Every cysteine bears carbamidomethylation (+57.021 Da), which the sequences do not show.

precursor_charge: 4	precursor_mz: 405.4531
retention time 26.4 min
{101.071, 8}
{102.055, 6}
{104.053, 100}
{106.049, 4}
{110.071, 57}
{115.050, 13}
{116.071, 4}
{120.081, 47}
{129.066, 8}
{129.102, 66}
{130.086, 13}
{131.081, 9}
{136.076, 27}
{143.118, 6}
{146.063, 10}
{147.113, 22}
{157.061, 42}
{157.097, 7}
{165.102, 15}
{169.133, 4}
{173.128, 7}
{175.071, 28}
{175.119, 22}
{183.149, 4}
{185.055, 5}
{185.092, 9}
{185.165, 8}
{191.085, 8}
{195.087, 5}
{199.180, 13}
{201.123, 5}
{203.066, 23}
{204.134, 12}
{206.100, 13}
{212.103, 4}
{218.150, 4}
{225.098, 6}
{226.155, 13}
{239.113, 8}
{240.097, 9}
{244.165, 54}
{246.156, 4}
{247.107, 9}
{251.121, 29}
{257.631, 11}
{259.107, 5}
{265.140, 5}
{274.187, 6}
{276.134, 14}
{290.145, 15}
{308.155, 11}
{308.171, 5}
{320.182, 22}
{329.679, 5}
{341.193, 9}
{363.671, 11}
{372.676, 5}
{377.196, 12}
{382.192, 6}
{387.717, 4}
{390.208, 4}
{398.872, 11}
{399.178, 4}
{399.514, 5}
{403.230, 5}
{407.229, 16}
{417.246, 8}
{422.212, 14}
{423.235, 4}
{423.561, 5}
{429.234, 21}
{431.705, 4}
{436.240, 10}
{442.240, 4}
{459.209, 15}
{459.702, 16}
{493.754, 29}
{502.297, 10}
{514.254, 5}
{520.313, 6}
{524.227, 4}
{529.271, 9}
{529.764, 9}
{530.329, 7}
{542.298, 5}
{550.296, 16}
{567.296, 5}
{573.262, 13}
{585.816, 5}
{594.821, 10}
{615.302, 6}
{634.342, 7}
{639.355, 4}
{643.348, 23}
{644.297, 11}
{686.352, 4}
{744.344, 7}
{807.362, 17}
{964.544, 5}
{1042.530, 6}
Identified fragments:
y1	147.113
y2	244.165
y3	407.229
y4	520.313
y8	964.544
y10^2	594.821
y11^2	643.348
y11^3	429.234
y1-H2O	129.102
y1-NH3	130.086
y2-H2O	226.155
y9-H2O^2	542.298
y10-H2O^2	585.816
y11-H2O^2	634.342
a2	191.085
imm(M)	104.053
imm(H)	110.071
imm(Y)	136.076
Leading candidate: MSDPSHTTNKLYPK
P(correct): 0.99
Theoretical neutral mass: 1617.7821 Da | Organism: Homo sapiens | Order not shown by the fragments: M1-D3, S5-H6, T7-K10
Probable second peptide in the scan: QQLVETHMAR, 3+, precursor 404.88. Ions: y1 175.119, y2 246.156, y3 377.196, y4 514.254, y5 615.302, y6 744.344

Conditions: The sample was sourced from Homo sapiens. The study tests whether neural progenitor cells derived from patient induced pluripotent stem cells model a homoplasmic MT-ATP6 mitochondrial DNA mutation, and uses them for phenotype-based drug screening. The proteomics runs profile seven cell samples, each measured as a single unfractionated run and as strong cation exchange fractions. Conditions of this sample: method: strong cation exchange fractionation; extract: strong cation exchange peptide fraction; fraction: SCX fraction X. The peptides come from proteins digested with trypsin. Method used for fragmentation: HCD.